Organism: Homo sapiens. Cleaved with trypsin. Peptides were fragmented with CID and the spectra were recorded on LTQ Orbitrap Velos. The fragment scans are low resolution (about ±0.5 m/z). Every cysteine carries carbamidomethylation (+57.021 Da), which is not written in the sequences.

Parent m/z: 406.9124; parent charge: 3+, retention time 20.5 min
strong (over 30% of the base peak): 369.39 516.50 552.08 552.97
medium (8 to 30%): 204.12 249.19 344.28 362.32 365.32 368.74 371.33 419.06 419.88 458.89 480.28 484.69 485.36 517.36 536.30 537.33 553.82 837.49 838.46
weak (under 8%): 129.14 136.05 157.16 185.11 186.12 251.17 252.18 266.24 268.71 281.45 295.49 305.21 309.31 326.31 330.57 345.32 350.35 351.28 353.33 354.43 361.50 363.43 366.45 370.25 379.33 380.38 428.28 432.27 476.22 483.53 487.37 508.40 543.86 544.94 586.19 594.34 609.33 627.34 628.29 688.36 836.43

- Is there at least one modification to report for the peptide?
  Yes, the peptide carries a SILAC label on K3 and a heavy SILAC label on R10.

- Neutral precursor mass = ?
  Multiplying (m/z − 1.00728) by 3 gives a neutral mass of 1217.715 Da.

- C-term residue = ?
  R, that is, arginine.

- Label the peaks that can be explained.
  [(252.18, "y2 +AR[Label:13C(6)]"), (365.32, "y3 +L"), (480.28, "y4 +D"), (594.34, "y5 +N"), (369.39, "y9(3+)"), (251.17, "b2 +IH"), (419.06, "y7(2+) or b7-H2O(2+)"), (484.69, "y8(2+) or b8(2+)"), (366.45, "y3+i")]

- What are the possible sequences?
    IHK[Label:2H(4)]ELNDLAR[Label:13C(6)] - 0.99